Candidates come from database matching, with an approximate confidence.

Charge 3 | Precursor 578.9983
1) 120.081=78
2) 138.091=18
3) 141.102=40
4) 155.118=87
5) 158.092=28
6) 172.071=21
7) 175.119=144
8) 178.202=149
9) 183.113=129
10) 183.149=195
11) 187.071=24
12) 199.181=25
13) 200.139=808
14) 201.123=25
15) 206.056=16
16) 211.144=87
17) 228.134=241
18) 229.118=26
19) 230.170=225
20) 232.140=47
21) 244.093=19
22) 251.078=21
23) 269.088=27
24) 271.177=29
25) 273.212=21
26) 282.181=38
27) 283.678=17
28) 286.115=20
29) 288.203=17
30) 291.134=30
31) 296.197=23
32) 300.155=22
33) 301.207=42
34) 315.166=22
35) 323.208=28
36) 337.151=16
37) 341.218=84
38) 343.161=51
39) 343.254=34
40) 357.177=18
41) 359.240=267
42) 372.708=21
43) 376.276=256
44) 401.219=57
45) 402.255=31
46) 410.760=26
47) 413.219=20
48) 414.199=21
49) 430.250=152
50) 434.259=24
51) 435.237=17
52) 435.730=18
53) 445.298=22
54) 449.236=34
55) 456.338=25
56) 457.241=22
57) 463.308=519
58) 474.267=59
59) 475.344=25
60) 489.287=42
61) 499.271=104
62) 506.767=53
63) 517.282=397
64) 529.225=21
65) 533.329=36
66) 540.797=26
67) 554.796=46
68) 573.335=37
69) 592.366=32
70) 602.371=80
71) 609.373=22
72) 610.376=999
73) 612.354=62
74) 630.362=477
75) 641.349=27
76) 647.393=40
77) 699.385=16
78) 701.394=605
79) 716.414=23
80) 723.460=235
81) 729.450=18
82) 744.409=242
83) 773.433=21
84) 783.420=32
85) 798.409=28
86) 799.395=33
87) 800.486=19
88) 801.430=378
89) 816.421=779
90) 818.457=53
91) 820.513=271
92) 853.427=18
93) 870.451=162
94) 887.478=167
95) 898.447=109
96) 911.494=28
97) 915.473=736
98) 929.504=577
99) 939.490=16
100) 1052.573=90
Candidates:
#1 [+229.1629]-AESLNGNPLFSK[+229.1629]: 99%
Intensity explained: 62% | Cleavages seen: 11 of 11 | Protein match: Ferrochelatase, mitochondrial (Fech, P22315) | Location: 367-378 | Protein's organism: Mus musculus | Residues whose order the peaks leave open: none
Marked peaks: {"120.081": "Imm-F", "172.071": "int. NG", "183.113": "int. SL-18", "183.149": "int. PL-28", "200.139": "int. LN-28", "201.123": "int. SL", "211.144": "int. PL", "228.134": "int. LN", "230.170": "intact tag", "273.212": "a1", "286.115": "int. NGN", "301.207": "b1", "315.166": "int. SLN", "376.276": "y1", "402.255": "a2", "410.760": "y5(2+)", "430.250": "b2", "445.298": "y2-18", "463.308": "y2", "489.287": "a3", "499.271": "b3-18", "517.282": "b3", "592.366": "y3-18", "602.371": "a4", "610.376": "y3", "612.354": "b4-18", "630.362": "b4", "716.414": "a5", "723.460": "y4", "744.409": "b5", "773.433": "a6", "783.420": "b6-18", "801.430": "b6", "820.513": "y5", "887.478": "a7", "898.447": "b7-17", "915.473": "b7"}

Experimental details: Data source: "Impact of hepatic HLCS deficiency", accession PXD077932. Sample source (organism): Mus musculus. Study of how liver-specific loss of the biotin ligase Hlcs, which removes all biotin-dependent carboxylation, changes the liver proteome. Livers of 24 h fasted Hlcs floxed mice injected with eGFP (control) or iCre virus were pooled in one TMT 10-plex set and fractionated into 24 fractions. Sample conditions: run type: fraction series; material: liver; genotype: Hlcs floxed; time: 24 h fasted; tmt mix: eGFP-injected control and iCre-injected Hlcs liver knockout; fraction: 10. Digested with trypsin. Note that the data were acquired on Orbitrap Fusion Lumos with HCD fragmentation.